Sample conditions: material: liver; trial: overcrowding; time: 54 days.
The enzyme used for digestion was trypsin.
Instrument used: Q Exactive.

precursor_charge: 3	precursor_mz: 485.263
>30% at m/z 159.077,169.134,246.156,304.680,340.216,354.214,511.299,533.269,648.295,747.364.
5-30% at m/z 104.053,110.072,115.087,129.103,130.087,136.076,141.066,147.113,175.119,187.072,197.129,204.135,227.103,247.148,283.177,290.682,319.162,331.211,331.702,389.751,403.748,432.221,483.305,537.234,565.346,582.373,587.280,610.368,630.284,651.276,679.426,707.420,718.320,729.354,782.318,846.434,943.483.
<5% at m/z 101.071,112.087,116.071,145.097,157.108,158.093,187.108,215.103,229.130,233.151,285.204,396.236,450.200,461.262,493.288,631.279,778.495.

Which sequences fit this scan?
1. RKPEPVVDTGEAR, 99%

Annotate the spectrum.
112.087: immonium R-NH3; 141.066: int TG-H2O; 157.108: y1-H2O; 158.093: y1-NH3; 159.077: int TG; 169.134: int PV-CO; 175.119: y1; 187.072: int GE; 187.108: int VD-CO; 197.129: int PV; 215.103: int VD; 227.103: int PE; 229.130: y2-NH3; 246.156: y2; 247.148: b4-H2O++; 285.204: b2; 304.680: b5++; 354.214: b6++; 403.748: b7++; 432.221: y4; 461.262: b8++; 483.305: a4; 493.288: b4-H2O; 511.299: b4; 533.269: y5; 630.284: y6-H2O; 648.295: y6; 679.426: a6; 707.420: b6; 729.354: y7-H2O; 747.364: y7; 846.434: y8; 943.483: y9

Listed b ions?
b2, b4, b5, b6, b7 and b8.

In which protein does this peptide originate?
ADP-ribosylation factor GTPase-activating protein 3 (ARFGAP3, A0A671VU95), residues 418 to 430.

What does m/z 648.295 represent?
It is y6 at m/z 648.295: the last 6 residues (DTGEAR), charge 1+.

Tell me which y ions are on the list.
y1, y2, y4, y5, y6, y7, y8 and y9.